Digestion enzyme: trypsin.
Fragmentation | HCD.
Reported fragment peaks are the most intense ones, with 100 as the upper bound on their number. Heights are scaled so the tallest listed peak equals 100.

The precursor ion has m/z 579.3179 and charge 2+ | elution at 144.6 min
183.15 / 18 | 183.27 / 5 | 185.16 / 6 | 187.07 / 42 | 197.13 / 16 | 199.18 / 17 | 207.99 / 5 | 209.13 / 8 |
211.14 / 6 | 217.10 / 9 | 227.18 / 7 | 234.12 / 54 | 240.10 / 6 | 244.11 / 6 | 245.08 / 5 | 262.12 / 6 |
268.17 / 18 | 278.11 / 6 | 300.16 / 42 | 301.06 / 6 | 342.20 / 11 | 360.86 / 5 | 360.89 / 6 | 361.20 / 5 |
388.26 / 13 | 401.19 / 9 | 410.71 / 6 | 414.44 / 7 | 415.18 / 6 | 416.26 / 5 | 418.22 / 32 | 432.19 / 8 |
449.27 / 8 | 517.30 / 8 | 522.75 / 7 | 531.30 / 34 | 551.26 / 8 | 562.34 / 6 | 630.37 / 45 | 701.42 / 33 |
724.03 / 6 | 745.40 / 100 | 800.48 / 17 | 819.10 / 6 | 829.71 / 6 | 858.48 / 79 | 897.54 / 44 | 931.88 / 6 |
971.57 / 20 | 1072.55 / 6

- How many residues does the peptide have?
  It contains 10 residues.

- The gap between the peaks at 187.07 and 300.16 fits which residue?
  With a residue mass of 113.08, leucine or isoleucine (L/I) matches the gap of 113.09.

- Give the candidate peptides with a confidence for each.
  GEIIDVIGWR
ID confidence: 99%

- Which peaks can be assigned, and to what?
    187.07 b2
  199.18 internal II-CO
  227.18 internal II
  244.11 internal GW
  300.16 b3
  342.20 internal IID
  361.20 y2
  401.19 y3-NH3
  418.22 y3
  531.30 y4
  630.37 y5
  745.40 y6
  858.48 y7
  971.57 y8

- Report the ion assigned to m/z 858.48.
  You are looking at y7 at m/z 858.48, which corresponds to the last 7 residues (IDVIGWR), charge 1+.

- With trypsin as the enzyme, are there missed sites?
  None.